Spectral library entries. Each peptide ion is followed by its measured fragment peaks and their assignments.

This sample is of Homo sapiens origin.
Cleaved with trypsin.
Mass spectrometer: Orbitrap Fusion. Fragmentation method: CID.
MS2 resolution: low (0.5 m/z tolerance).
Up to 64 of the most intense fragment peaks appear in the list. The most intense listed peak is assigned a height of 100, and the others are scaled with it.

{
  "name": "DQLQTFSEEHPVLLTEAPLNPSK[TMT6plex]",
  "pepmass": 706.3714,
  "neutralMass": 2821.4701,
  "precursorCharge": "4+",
  "peakList": {"280.8": [14, "y3^2"], "325.2": 25, "337.8": [15, "y4^2"], "376.1": [17, "y1"], "401.1": 11, "442.5": 14, "443.4": 14, "455.5": 9, "463.2": [16, "y2"], "485.2": [10, "b4"], "490.3": 10, "530.2": 13, "542.2": [10, "y3-H2O"], "547.0": 11, "548.0": 14, "560.3": [61, "y3"], "561.3": [30, "y3+i"], "602.3": 10, "647.3": 14, "664.3": 10, "673.5": 9, "674.5": [19, "y4"], "676.5": 10, "679.7": 21, "686.2": 9, "689.4": 11, "690.9": 100, "692.2": 13, "693.5": 10, "694.8": 16, "697.8": 38, "701.2": 10, "709.3": 9, "717.3": 15, "738.4": 15, "740.9": 13, "746.6": 14, "749.5": 10, "755.3": 25, "756.1": 11, "759.4": 10, "774.7": 20, "787.6": [11, "y5"], "794.7": 20, "795.6": 11, "811.8": 11, "814.9": 9, "816.1": 10, "817.4": 21, "855.1": 16, "859.4": 12, "860.7": 13, "900.4": 10, "910.4": 10, "924.3": 10, "934.8": [16, "b16^2"], "961.7": 32, "970.3": [72, "b17^2"], "971.1": 55, "1066.5": 10, "1075.6": 20, "1076.5": 10, "1132.4": 25, "1208.4": 11}
}
Certainty: 0.99

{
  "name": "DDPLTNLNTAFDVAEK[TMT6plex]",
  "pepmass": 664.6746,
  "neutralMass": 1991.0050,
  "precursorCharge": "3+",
  "peakList": {"338.0": 26, "375.1": 22, "376.2": [99, "y1"], "377.4": [27, "y1+i"], "427.4": 23, "441.0": 27, "469.2": [30, "y6^2"], "473.2": 25, "487.3": [22, "y2-H2O"], "504.0": 25, "505.2": [100, "y2"], "507.3": 21, "542.1": 25, "543.2": 29, "549.2": 26, "576.3": [67, "y3"], "577.3": 52, "582.1": 22, "593.2": 28, "598.9": 22, "601.3": 22, "602.3": 22, "612.1": 22, "627.4": 21, "638.2": [23, "b6-H2O"], "643.6": 25, "645.6": 23, "650.2": [22, "b12-H2O^2"], "651.3": 23, "652.3": 22, "656.1": [32, "b6"], "675.4": [23, "y4"], "690.6": 22, "694.9": 25, "699.5": 35, "700.5": 27, "708.6": [65, "b13^2"], "709.2": 44, "722.0": 27, "725.9": [43, "y11^2"], "730.0": 25, "731.1": 21, "735.3": [36, "b14-H2O^2"], "739.1": 21, "744.3": [80, "b14^2"], "745.4": 22, "747.2": 29, "751.4": 21, "752.3": [24, "b7-NH3"], "769.3": [35, "b7"], "770.5": 23, "773.4": [21, "y5-NH3"], "776.4": [37, "y12^2"], "790.3": [28, "y5"], "800.1": [30, "b15-H2O^2"], "806.3": 22, "808.9": [41, "b15^2"], "837.6": 21, "883.4": [28, "b8"], "894.9": 21, "984.6": 30, "996.4": 22, "1176.5": 29, "1202.4": 27}
}
Certainty: 0.99